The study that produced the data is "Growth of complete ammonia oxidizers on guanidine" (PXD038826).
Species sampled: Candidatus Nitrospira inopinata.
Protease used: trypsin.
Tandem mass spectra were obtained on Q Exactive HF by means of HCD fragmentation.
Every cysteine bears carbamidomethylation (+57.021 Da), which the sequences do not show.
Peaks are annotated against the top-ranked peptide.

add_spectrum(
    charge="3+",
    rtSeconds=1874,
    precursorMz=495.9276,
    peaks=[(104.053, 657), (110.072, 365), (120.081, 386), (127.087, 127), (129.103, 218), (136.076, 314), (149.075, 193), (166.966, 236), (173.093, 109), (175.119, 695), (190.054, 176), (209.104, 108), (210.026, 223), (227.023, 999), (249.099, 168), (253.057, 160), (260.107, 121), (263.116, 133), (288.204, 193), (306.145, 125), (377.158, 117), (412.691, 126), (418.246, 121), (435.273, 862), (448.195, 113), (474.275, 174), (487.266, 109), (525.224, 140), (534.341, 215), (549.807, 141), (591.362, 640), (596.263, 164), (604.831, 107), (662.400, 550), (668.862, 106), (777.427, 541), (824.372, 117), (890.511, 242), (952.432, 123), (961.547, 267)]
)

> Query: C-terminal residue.
R (arginine).

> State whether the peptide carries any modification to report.
None.

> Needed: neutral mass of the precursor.
With 1.00728 as the proton mass, (m/z − 1.00728) × 3 = 1484.761 Da.

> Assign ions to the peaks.
104.053 imm. M; 110.072 imm. H; 120.081 imm. F; 175.119 y1; 209.104 int(HA); 260.107 b2; 263.116 b4(2+); 288.204 y2; 412.691 b7(2+); 418.246 y3-NH3; 435.273 y3; 525.224 b4; 534.341 y4; 549.807 y10(2+); 591.362 y5; 596.263 b5; 604.831 y11-H2O(2+); 662.400 y6; 668.862 y12-H2O(2+); 777.427 y7; 824.372 b7; 890.511 y8; 952.432 b9; 961.547 y9

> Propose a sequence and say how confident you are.
1. MQQHALDAGVFIR: 99%

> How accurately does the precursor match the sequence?
Error +3.5 ppm vs. calculated m/z 495.9259.

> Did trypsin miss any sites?
Count: 0.

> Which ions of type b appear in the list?
b2, b4, b5, b7 and b9.